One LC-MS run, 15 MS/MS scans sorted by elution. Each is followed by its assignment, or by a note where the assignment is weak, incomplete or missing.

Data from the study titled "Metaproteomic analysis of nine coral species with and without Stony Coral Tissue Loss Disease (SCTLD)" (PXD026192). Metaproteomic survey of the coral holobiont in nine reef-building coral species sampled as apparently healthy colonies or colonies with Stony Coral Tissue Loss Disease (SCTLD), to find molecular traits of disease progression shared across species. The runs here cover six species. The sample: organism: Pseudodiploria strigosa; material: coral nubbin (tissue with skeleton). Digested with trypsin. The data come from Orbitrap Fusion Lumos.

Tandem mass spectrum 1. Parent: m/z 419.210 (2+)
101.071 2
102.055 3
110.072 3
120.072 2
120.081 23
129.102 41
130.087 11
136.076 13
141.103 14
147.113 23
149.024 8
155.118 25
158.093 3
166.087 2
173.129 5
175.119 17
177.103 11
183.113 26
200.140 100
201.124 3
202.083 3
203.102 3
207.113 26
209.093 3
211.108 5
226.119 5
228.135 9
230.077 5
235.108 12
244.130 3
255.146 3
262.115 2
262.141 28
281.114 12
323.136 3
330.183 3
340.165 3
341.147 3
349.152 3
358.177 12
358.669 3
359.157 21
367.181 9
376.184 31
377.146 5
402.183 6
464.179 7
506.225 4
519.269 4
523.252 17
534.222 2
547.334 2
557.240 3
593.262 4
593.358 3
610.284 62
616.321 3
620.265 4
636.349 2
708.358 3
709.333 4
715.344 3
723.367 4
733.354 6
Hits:
#1 NISFNDK (prob. 0.98)
Modifications: none
Explained intensity: 71%
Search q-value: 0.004
Peak labels: 120.081 (F immonium), 129.102 (y1-H2O), 130.087 (y1-NH3), 147.113 (y1), 173.129 (int IS-CO), 183.113 (int IS-H2O), 200.140 (a2), 201.124 (int IS), 202.083 (int ND-CO), 207.113 (int SF-CO), 211.108 (b2-NH3), 228.135 (b2), 230.077 (int ND), 235.108 (int SF), 244.130 (y2-H2O), 262.141 (y2), 349.152 (int SFN), 358.177 (y3-H2O), 359.157 (y3-NH3), 376.184 (y3), 377.146 (int FND), 464.179 (int SFND), 506.225 (y4-NH3), 523.252 (y4), 593.262 (y5-NH3), 610.284 (y5), 723.367 (y6)

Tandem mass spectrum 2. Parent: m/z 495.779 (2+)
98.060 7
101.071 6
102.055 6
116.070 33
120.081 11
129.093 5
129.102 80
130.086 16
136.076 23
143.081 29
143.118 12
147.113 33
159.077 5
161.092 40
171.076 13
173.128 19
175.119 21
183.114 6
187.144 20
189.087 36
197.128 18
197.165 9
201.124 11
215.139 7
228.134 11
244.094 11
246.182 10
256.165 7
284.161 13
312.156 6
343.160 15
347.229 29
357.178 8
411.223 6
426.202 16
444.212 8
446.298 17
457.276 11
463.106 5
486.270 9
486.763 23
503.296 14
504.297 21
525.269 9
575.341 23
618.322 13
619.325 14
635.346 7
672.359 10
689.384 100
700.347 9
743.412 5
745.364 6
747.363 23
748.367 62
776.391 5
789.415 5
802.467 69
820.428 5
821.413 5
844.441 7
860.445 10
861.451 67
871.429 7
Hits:
#1 STINEVTVK (prob. 0.99)
Modifications: none
Explained intensity: 46%
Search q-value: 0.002
Peak labels: 102.055 (E immonium), 129.102 (y1-H2O), 130.086 (y1-NH3), 147.113 (y1), 161.092 (a2), 171.076 (b2-H2O), 189.087 (b2), 215.139 (y4-NH3++), 246.182 (y2), 284.161 (b3-H2O), 343.160 (int NEV), 347.229 (y3), 357.178 (int INE), 444.212 (int NEVT), 446.298 (y4), 575.341 (y5), 672.359 (y6-NH3), 689.384 (y6), 802.467 (y7), 844.441 (b8)

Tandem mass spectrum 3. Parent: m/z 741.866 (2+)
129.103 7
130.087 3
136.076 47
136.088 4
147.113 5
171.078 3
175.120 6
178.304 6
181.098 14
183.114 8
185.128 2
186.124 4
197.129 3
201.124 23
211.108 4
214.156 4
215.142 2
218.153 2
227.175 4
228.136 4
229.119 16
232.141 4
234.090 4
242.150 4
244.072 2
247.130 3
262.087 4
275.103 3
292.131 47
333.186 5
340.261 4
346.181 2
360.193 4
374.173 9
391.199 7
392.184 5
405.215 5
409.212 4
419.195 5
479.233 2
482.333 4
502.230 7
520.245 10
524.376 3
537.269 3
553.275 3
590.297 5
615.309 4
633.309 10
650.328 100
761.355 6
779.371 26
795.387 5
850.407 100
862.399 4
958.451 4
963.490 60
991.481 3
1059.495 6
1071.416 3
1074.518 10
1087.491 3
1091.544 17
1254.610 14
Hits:
#1 LDYQAEIEAFQR (prob. 0.55)
#2 LDYQAIEEAFQR (prob. 0.25)
These differ by one swap of neighbours.
Peak labels under the best match: 136.076 (Y immonium), 175.120 (y1), 201.124 (a2), 211.108 (b2-H2O), 229.119 (b2), 292.131 (int YQ), 374.173 (b3-H2O), 392.184 (b3), 502.230 (b4-H2O), 520.245 (b4), 537.269 (y9-H2O++), 633.309 (y5-NH3), 650.328 (y5), 963.490 (y8), 1074.518 (y9-NH3), 1091.544 (y9), 1254.610 (y10)

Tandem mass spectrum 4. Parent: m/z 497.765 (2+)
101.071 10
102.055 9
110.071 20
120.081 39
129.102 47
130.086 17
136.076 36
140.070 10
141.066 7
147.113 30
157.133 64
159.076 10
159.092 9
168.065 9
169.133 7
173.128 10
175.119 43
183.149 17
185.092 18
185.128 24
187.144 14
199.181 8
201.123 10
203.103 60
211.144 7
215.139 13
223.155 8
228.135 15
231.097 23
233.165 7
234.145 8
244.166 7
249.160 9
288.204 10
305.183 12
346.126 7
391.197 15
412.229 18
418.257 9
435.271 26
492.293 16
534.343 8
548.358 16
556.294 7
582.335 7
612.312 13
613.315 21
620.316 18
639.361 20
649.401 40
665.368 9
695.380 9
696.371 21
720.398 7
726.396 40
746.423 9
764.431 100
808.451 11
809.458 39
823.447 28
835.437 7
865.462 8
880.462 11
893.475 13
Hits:
#1 TEDTIFLR (prob. 0.98)
Modifications: none
Explained intensity: 33%
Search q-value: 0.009
Peak labels: 102.055 (E immonium), 120.081 (F immonium), 175.119 (y1), 203.103 (a2), 231.097 (b2), 288.204 (y2), 346.126 (b3), 435.271 (y3), 548.358 (y4), 649.401 (y5), 746.423 (y6-H2O), 764.431 (y6), 893.475 (y7)

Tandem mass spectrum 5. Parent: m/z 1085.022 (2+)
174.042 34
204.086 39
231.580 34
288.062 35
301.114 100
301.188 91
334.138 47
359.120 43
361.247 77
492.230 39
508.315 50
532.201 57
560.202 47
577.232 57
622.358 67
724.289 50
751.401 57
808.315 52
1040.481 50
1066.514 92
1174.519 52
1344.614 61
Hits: unassigned

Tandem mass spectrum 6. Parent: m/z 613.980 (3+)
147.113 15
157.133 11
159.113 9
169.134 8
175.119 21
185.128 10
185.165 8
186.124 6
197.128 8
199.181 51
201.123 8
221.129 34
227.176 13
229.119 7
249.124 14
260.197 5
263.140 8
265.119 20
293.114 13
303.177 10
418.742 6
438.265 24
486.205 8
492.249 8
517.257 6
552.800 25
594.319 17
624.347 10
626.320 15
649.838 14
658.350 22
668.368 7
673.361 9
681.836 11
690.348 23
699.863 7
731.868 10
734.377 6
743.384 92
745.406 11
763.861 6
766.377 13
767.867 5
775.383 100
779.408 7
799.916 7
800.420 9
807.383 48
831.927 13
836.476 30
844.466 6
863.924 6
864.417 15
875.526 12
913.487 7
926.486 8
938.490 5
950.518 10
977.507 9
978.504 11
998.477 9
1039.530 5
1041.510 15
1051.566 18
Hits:
#1 IISM[Oxidation]QM[Oxidation]GGDLGQVFRR (prob. 0.99)
Modifications: oxidation on M4 and oxidation on M6
Explained intensity: 44%
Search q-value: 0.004
Peak labels: 175.119 (y1), 199.181 (a2), 227.176 (b2), 438.265 (y7++), 552.800 (y10++), 594.319 (y11-CH4SO++), 626.320 (y11++), 658.350 (y12-CH4SO++), 681.836 (y12-NH3++), 690.348 (y12++), 731.868 (y13-CH4SO++), 745.406 (y6-NH3), 763.861 (y13++), 775.383 (y14-CH4SO++), 807.383 (y14++), 831.927 (y15-CH4SO++), 863.924 (y15++), 875.526 (y7)

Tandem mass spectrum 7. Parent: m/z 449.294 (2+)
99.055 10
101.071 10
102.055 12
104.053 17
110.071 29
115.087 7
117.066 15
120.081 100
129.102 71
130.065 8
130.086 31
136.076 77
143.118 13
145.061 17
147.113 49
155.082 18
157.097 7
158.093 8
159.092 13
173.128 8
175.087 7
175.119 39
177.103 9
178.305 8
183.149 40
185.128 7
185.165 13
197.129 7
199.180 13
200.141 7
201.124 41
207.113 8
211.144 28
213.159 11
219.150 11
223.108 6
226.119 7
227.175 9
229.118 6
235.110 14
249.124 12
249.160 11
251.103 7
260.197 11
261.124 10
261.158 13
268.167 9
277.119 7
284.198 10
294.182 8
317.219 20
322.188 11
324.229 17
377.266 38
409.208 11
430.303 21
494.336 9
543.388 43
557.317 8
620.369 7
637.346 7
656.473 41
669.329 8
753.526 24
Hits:
#1 GSPLLIGIK (prob. 0.99)
Modifications: none
Explained intensity: 36%
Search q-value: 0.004
Peak labels: 117.066 (a2), 129.102 (y1-H2O), 130.086 (y1-NH3), 145.061 (b2), 147.113 (y1), 260.197 (y2), 284.198 (int LIG), 317.219 (y3), 324.229 (int PLL), 377.266 (y7++), 430.303 (y4), 494.336 (int PLLIG), 543.388 (y5), 656.473 (y6), 753.526 (y7)

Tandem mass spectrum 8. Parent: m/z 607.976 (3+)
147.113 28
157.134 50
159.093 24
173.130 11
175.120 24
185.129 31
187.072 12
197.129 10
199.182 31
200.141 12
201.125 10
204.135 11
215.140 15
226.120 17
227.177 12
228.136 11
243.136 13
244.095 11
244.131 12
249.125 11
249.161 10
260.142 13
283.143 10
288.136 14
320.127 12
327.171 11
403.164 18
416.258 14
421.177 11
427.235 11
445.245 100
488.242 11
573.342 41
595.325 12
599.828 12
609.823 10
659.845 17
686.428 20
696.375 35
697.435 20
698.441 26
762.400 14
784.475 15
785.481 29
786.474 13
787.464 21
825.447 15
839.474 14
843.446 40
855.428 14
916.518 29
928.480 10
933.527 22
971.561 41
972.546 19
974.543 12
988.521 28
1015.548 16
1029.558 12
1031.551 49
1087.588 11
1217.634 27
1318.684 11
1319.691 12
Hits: unassigned

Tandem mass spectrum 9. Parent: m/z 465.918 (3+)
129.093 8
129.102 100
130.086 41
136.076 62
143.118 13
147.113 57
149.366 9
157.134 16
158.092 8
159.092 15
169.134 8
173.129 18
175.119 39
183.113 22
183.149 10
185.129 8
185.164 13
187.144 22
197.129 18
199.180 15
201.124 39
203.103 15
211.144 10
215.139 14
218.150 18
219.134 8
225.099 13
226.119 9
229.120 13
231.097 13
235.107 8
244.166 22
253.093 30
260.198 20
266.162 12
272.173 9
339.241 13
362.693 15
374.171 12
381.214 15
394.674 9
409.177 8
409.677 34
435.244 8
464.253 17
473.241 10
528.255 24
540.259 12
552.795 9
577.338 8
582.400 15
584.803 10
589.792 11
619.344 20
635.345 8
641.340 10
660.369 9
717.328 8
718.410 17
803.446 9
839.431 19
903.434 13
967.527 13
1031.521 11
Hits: none found

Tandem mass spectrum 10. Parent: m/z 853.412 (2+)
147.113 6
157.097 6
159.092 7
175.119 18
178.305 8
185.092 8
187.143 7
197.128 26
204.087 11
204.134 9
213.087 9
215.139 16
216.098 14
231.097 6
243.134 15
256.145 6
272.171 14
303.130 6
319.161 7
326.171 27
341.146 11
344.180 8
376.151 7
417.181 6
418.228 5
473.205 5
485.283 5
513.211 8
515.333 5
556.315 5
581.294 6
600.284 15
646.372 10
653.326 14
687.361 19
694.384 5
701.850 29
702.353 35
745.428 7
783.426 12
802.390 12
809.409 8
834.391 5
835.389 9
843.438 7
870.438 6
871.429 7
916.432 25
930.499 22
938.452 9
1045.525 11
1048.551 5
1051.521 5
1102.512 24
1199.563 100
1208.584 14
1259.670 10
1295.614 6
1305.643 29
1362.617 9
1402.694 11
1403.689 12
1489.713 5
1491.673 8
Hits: unidentified

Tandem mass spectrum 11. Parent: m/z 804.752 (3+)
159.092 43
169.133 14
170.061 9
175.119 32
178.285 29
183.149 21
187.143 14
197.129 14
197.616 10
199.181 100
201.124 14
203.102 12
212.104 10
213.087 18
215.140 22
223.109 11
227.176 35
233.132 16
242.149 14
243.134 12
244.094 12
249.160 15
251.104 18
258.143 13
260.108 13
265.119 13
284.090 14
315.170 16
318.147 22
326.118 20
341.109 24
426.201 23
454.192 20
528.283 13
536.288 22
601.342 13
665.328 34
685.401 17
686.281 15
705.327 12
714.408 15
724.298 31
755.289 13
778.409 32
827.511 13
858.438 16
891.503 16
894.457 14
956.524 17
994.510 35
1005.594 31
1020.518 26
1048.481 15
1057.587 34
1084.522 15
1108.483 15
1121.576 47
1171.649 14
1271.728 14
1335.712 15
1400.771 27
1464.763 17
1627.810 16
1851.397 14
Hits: none found

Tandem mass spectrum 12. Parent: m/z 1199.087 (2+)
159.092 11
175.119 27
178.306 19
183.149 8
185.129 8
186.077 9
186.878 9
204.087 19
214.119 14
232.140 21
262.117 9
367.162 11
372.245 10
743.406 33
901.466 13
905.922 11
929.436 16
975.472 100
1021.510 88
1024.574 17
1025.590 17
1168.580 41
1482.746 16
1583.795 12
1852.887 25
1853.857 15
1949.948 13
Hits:
#1 VNFSPPGDTNSLFPGTWYLER (prob. 0.90)
Modifications: none
Explained intensity: 62%
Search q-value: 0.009
Peak labels: 159.092 (W immonium), 175.119 (y1), 214.119 (b2), 262.117 (int NF), 367.162 (int PPGD), 975.472 (y17++), 1021.510 (y8), 1168.580 (y9), 1482.746 (y12), 1583.795 (y13), 1852.887 (y16), 1949.948 (y17)

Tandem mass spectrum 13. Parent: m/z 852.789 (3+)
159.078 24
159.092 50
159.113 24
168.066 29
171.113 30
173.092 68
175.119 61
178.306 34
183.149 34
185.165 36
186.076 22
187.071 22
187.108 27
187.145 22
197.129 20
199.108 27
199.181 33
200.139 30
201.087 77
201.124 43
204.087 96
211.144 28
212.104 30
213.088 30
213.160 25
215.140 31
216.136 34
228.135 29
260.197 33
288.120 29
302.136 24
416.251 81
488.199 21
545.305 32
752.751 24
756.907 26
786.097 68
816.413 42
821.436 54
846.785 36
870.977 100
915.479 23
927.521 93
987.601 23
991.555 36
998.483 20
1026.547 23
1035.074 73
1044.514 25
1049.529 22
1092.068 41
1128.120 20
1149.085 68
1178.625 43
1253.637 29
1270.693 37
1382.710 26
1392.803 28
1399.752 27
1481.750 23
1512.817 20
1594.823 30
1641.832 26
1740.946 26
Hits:
#1 AETGESKIVELEEELRVVGNNLK (prob. 0.99)
Modifications: none
Explained intensity: 58%
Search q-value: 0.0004
Peak labels: 159.078 (int TG), 173.092 (a2), 185.165 (int IV-CO), 187.071 (int GE), 200.139 (int NL-CO), 201.087 (b2), 213.160 (int IV), 216.136 (int SK), 228.135 (int NL), 260.197 (y2), 288.120 (int ETG), 302.136 (b3), 488.199 (b5), 545.305 (y5), 786.097 (y21+++), 816.413 (b8), 821.436 (y14++), 846.785 (prec-H2O+++), 870.977 (y15++), 915.479 (b9), 927.521 (y16++), 991.555 (y17++), 1026.547 (b19-NH3++), 1035.074 (y18++), 1044.514 (b10), 1092.068 (b20++), 1128.120 (y20++), 1149.085 (b21++), 1178.625 (y21++), 1270.693 (y11), 1382.710 (y12-NH3), 1399.752 (y12), 1512.817 (y13), 1740.946 (y15)

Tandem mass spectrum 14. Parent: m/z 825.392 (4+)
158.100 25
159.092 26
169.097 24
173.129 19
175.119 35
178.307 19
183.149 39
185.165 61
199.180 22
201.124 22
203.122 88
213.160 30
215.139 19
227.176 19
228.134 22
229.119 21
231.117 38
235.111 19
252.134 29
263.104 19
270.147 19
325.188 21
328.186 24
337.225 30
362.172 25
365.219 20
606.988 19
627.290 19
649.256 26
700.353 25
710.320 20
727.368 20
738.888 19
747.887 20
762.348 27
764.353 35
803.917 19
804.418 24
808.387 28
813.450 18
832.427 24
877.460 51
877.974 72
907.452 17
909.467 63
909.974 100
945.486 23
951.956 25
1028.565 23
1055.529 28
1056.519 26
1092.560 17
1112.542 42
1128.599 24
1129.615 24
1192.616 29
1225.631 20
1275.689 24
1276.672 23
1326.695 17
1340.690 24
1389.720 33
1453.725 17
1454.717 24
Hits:
#1 MVSDSELDSM[Oxidation]LADAPGPINFTTLLHM[Oxidation]FASR (prob. 0.90)
Modifications: oxidation on M10 and oxidation on M26
Explained intensity: 38%
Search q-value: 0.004
Peak labels: 175.119 (y1), 203.122 (a2), 231.117 (b2), 252.134 (int PGP), 325.188 (int PIN), 365.219 (int PGPI), 627.290 (y5), 649.256 (b6), 700.353 (y6-CH4SO), 727.368 (y12++), 762.348 (b7), 764.353 (y6), 832.427 (y14++), 909.467 (y16++), 909.974 (y16++ isotope), 1056.519 (y29+++), 1192.616 (y10), 1275.689 (y11-CH4SO), 1453.725 (y12), 1454.717 (y12 isotope)

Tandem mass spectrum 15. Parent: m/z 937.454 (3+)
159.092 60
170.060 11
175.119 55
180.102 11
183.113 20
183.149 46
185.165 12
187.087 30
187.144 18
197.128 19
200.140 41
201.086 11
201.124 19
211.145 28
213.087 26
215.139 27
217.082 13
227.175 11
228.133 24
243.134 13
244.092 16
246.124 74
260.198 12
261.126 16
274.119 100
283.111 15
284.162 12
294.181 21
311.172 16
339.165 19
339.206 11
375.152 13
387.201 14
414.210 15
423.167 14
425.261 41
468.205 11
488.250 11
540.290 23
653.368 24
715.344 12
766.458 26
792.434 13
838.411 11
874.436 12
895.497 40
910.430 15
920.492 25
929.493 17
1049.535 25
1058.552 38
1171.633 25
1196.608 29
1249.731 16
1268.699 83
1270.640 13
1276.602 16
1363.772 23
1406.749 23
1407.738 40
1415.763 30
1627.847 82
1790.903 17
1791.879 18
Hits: no reliable match